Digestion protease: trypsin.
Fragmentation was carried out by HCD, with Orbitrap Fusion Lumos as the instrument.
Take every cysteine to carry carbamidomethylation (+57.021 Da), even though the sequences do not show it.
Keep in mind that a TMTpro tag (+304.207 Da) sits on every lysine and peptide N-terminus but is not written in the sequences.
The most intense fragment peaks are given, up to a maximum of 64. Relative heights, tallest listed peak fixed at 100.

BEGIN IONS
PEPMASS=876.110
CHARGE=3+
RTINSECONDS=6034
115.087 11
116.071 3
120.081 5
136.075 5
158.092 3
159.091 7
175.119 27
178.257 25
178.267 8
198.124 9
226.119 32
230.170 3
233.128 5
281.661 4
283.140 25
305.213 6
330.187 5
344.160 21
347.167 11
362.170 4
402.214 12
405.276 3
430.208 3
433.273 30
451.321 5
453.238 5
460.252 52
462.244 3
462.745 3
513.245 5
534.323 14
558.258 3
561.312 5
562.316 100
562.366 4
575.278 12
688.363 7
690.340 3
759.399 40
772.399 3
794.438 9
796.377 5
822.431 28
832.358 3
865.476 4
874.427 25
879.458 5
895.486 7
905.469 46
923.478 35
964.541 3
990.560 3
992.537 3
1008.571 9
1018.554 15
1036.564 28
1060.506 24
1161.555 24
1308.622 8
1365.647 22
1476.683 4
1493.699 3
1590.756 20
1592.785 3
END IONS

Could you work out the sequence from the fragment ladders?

Precursor neutral mass is 2625.308 Da (m/z 876.110, charge state 3+).

For the y series, read from the C-terminus and start from water plus a proton (19.018):
y1 175.119: +156.101 = R
y3 347.167: +172.048 = a gap (could be D + G, in either order)
y4 460.252: +113.085 = L/I
y5 575.278: +115.026 = D
y6 688.363: +113.085 = L/I
y7 759.399: +71.036 = A
y8 874.427: +115.028 = D
y9 1060.506: +186.079 = W
y10 1161.555: +101.049 = T
y11 1308.622: +147.067 = F
y12 1365.647: +57.025 = G
y13 1493.699: +128.052 = Q
y14 1590.756: +97.057 = P
From the last y ion to the intact peptide (MH+): 1035.56 = a stretch of undetermined residues

b series from the N-terminal end, starting value H+ (1.007):
b1 433.273: +432.266 = Q with the terminal +304.21
b2 562.316: +129.043 = E
b4 822.431: +260.115 = a gap (could be L/I + M(+15.99), or P + Y, in either order)
b5 923.478: +101.047 = T
b6 1036.564: +113.086 = L/I

The steps fix QE{260.115}TLPQGFTWDALDL{172.048}R, where a mass stands for residues that they leave open. L stands for leucine or isoleucine, which have the same mass.

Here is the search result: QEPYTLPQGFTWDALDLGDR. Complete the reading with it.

260.115: PY, 260.116 by calculation
172.048: GD, 172.048 by calculation
Peptide mass: 2625.304 Da (calculated).

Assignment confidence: near certain
Labelled peaks: 562.316 is b2; 460.252 is y4; 905.469 is b5-H2O; 759.399 is y7; 923.478 is b5; 226.119 is internal PQ; 433.273 is b1; 1036.564 is b6; 822.431 is b4; 175.119 is y1; 874.427 is y8; 283.140 is internal PQG; 1161.555 is y10; 1060.506 is y9; 1365.647 is y12; 344.160 is internal PYT-H2O; 1590.756 is y14; 1018.554 is b6-H2O; 534.323 is a2; 575.278 is y5; 347.167 is y3; 1008.571 is a6; 198.124 is internal PQ-CO; 794.438 is a4; 1308.622 is y11; 688.363 is y6; 159.091 is imm W; 895.486 is a5; 305.213 is cleaved tag; 120.081 is imm F; 136.075 is imm Y; 1476.683 is y13-NH3; 362.170 is internal PYT; 430.208 is internal PQGF; 558.258 is y5-NH3; 405.276 is a1; 1493.699 is y13; 158.092 is y1-NH3